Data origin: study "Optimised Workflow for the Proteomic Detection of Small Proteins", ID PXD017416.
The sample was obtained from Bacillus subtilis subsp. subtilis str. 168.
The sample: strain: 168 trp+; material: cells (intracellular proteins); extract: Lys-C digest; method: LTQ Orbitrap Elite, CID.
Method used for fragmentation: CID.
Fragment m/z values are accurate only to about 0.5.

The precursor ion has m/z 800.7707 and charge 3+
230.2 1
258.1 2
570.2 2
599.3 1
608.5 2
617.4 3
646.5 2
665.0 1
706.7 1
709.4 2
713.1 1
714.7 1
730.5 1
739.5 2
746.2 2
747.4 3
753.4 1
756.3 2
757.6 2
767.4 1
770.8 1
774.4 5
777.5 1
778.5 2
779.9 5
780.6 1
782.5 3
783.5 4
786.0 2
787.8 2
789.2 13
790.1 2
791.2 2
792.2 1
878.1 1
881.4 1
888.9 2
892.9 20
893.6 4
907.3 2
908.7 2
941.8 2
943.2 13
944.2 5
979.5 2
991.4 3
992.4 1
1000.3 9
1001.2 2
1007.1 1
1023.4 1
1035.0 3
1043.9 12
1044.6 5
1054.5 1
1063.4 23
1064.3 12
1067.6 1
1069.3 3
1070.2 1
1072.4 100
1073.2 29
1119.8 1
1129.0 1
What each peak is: 646.5 y6; 774.4 y7; 608.5 y11^2; 787.8 y14^2; 892.9 y16^2; 943.2 y17^2; 1000.3 y18^2; 1043.9 y19^2; 258.1 b2; 617.4 b6; 1063.4 y20-H2O^2 or y20-NH3^2; 1072.4 b10 or y20^2
Sequence: [+57.0215]-SLGSNTPINMIRATLQGLSELK (fairly high)
PTMs: carbamidomethylation on the N-terminus; Molecular formula: C102H178N30O34S; Calculated monoisotopic mass: 2399.2842 Da; Precursor error: +2.5 ppm; Intensity explained: 56%; Cleavages seen: 9 of 21; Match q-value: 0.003; Species: Bacillus subtilis; Observed mass: 2399.290 Da